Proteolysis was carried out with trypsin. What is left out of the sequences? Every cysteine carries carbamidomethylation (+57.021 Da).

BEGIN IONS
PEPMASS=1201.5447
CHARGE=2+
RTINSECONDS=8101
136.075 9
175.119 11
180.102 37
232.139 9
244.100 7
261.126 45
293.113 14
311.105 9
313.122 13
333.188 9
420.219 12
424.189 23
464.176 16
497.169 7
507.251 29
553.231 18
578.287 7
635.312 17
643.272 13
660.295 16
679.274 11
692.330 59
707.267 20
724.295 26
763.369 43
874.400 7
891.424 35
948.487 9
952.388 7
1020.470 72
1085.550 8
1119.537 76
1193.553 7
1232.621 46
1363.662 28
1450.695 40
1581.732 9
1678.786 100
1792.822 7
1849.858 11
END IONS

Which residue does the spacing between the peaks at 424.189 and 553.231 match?
Between the peaks lies a gap of 129.042, matching glutamate (E), for which the residue mass is 129.043.

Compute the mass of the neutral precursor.
2401.075 Da, i.e. (m/z − 1.00728) × 2.

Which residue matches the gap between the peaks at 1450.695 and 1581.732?
Between the peaks lies a gap of 131.037, matching methionine (M), for which the residue mass is 131.040.

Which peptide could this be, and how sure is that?
LM(+15.99)YEGNPMSMIVEQAGGASSTGR [99%]

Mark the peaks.
immonium Y (136.075), y1+ (175.119), y2+ (232.139), b2+ (261.126), int. YE (293.113), int. M(+15.99)Y (311.105), y3+ (333.188), y4+ (420.219), b3+ (424.189), int. YEGN (464.176), int. M(+15.99)YEG (497.169), y5+ (507.251), b4+ (553.231), y6+ (578.287), y7+ (635.312), b6-CH4SO+ (660.295), y8+ (692.330), b6-NH3+ (707.267), b6+ (724.295), y9+ (763.369), y10-NH3+ (874.400), y10+ (891.424), b8+ (952.388), y11+ (1020.470), y12+ (1119.537), y13+ (1232.621), y14+ (1363.662), y15+ (1450.695), y16+ (1581.732), y17+ (1678.786), y18+ (1792.822), y19+ (1849.858)

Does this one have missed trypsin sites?
None.

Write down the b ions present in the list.
b2, b3, b4, b6 and b8.

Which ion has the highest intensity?
m/z 1678.786 is y17+: the last 17 residues (PMSMIVEQAGGASSTGR), charge 1+.